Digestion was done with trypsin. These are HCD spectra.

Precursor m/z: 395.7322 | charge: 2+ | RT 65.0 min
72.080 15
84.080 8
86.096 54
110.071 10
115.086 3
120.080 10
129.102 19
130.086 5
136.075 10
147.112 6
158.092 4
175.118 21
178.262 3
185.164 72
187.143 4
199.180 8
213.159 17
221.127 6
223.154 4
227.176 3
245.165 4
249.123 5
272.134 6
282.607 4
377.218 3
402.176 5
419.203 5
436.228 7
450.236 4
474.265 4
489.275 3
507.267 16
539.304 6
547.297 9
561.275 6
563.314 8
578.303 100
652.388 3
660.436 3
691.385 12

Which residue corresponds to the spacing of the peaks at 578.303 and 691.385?
The distance between the peaks is 113.082, which fits the residue mass of leucine or isoleucine (L/I), 113.084.

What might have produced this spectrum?
VIAAFNR
P(correct): 99%

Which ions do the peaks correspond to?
{"578.303": "y5", "185.164": "a2", "86.096": "Imm-L/I", "175.118": "y1", "213.159": "b2", "507.267": "y4", "72.080": "Imm-V", "691.385": "y6", "120.080": "Imm-F", "436.228": "y3", "272.134": "y2-17", "561.275": "y5-17", "419.203": "y3-17", "158.092": "y1-17"}

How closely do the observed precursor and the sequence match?
Calculated m/z 395.7321 implies an error of +0.2 ppm.

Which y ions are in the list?
y1, y3, y4, y5 and y6.